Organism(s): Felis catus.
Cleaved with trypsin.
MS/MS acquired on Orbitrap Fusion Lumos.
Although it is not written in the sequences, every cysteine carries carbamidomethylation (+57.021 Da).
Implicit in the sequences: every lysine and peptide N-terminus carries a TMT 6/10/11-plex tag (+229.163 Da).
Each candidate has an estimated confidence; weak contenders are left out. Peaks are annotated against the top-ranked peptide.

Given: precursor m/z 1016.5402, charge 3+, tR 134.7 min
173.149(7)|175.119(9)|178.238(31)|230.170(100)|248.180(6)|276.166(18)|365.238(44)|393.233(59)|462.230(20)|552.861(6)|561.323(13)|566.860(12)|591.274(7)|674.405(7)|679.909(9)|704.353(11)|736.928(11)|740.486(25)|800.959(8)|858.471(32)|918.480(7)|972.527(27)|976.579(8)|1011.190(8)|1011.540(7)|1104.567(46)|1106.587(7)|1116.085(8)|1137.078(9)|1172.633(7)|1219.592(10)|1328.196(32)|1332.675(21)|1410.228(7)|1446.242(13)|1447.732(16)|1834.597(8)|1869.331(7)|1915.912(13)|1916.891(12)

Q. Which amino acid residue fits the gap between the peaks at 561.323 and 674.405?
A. Observed difference: 113.082. Matching residue: leucine or isoleucine (L/I). Residue mass: 113.084.

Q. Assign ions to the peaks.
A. 175.119 y(1) +R, 276.166 y(2) +T, 462.230 y(4) +GE, 591.274 y(5) +E, 704.353 y(6) +L, 918.480 y(8) +TL, 1104.567 y(9) +W, 1219.592 y(10) +D, 1332.675 y(11) +I, 1915.912 y(16), 1137.078 y(17) 2+ +K, 1328.196 y(21) 2+, 393.233 b(1) +Y, 561.323 b(3) +PA, 674.405 b(4) +L, 566.860 b(6) 2+ +TK, 679.909 b(8) 2+ +PE, 736.928 b(9) 2+ +N, 800.959 b(10) 2+ +Q, 858.471 b(11) 2+ +D, 972.527 b(13) 2+ +ID, 1116.085 b(15) 2+ +WT, 1172.633 b(16) 2+ +L, 365.238 a(1), 740.486 int. PALTK, 230.170 whole tag

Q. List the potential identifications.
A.
1. YPALTKPENQDIDWTLLEGETR: 99%